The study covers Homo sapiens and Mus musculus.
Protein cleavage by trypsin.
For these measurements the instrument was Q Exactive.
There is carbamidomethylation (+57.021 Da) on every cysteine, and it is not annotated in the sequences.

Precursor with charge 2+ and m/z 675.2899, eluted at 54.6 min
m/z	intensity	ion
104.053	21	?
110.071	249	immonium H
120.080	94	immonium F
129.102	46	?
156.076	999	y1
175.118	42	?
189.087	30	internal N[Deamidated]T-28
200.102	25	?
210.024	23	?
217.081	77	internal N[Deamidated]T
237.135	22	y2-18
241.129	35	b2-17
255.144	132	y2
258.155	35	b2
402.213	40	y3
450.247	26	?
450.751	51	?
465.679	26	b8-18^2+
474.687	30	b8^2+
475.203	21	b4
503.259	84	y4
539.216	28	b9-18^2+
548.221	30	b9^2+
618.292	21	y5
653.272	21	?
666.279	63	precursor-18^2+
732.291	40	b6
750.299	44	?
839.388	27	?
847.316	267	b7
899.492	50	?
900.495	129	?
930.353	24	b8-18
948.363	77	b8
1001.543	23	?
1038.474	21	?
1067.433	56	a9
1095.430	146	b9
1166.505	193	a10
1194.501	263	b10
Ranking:
- TRCGPCN[Deamidated]TFVH 99%
Monoisotopic mass: 1348.5652 Da; Intensity explained: 85%; Backbone bonds with an ion: 7 of 10; Measured neutral mass: 1348.565 Da